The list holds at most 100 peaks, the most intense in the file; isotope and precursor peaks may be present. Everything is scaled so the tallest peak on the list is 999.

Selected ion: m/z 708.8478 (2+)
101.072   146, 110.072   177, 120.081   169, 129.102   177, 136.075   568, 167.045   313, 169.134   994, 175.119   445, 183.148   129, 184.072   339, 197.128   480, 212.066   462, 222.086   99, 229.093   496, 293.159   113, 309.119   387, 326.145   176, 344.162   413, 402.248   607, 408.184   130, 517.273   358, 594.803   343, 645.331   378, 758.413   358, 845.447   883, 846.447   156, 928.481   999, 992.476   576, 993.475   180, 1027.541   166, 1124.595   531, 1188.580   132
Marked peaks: 175.119 [y(1)]; 402.248 [y(3)]; 517.273 [y(4)]; 645.331 [y(5)]; 758.413 [y(6)]; 845.447 [y(7)]; 992.476 [y(8)]; 594.803 [y(10)^2+]; 229.093 [b(2)]; 326.145 [b(3)]; 928.481 [y(8)-CH4SO]; 212.066 [b(2)-NH3]; 309.119 [b(3)-NH3]; 408.184 [b(4)-NH3]; 169.134 [int PV-CO]; 197.128 [int PV]; 344.162 [int PVM(ox)]; 101.072 [immonium Q]; 846.447 [y(7) isotope]; 993.475 [y(8) isotope]
What it could be:
- NNPVM(ox)SLQDQVR (secure)
Modifications: oxidation on M5 | Formula: C57H97N19O21S | Mass error: -1.2 ppm | Explained intensity: 75% | Bond coverage: 9 of 11 | Species: Homo sapiens

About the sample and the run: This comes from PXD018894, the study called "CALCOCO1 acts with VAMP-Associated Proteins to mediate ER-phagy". Origin (species): Homo sapiens. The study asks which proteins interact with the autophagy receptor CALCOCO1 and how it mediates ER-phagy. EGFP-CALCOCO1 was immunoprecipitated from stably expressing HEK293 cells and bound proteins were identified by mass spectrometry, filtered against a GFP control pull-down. The sample: strain: Flp-In T-REx HEK293; material: cell lysate; genotype: stable expression of EGFP-CALCOCO1; treatment: bait: EGFP-CALCOCO1; extract: GFP immunoprecipitate. Digestion was done with trypsin. Instrument: Q Exactive; fragmentation: HCD.